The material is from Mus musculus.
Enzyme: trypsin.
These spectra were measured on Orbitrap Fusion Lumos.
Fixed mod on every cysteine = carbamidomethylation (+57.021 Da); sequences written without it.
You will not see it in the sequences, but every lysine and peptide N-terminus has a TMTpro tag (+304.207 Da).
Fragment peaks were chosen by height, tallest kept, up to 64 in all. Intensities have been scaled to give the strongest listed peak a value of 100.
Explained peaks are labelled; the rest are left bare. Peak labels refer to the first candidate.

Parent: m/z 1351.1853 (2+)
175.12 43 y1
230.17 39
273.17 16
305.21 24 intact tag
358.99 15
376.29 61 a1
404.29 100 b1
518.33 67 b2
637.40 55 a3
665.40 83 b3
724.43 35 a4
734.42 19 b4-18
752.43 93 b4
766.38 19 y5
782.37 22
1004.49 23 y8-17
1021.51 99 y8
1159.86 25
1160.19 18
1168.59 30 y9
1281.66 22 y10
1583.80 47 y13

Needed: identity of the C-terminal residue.
Arginine (R).

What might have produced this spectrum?
VNFSPPGDTSNLFPGTWYLER (almost certain)